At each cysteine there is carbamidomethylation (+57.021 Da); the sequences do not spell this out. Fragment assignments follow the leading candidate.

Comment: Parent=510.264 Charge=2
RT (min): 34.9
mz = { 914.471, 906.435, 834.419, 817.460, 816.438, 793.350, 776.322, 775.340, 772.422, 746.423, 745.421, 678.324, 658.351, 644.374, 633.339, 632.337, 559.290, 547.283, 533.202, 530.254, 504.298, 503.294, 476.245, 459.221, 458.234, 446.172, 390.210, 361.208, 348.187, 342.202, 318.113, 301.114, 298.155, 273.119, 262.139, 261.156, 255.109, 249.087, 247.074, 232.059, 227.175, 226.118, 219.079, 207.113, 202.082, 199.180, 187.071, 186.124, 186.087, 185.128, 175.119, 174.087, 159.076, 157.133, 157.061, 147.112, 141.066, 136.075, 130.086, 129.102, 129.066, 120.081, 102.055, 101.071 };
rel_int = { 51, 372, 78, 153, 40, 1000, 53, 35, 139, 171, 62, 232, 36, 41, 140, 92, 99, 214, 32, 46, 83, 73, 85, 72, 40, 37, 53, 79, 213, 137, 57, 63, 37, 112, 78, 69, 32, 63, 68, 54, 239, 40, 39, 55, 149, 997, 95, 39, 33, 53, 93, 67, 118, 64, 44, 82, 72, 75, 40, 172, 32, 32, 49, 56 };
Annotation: 793.350: y7, 199.180: a2, 906.435: y8, 227.175: b2, 678.324: y6, 547.283: y5, 348.187: y3, 129.102: y1-18, 202.082: SN internal, 342.202: b3, 476.245: y4, 147.112: y1, 459.221: y4-17, 261.156: y2, 247.074: DM internal, 174.087: SN-28 internal, 318.113: DMA internal, 101.071: Q immonium, 776.322: y7-17, 530.254: y5-17, 130.086: y1-17, 458.234: y4-18, 219.079: DM-28 internal, 446.172: DMAQ internal, 775.340: y7-18
Leading candidate: ILDMAQSNK (high, 99%)
Explained intensity: 62%
Bonds covered: 8 of 8
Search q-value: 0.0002
Measured neutral mass: 1018.513 Da
Order not shown by the fragments: none

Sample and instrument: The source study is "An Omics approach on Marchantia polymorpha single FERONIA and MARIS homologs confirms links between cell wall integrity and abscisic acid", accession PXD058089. The biological source of the sample is Marchantia polymorpha. The sample: run type: fraction series; material: thallus with rhizoids; pooled conditions: Tak-1, Tak-2, Mpfer-1, Mpmri-1; extract: strong cation exchange fractionation; fraction: SCX fraction 6. Proteins were cut into peptides with trypsin. For these measurements the instrument was Q Exactive Plus and fragmentation was done by HCD.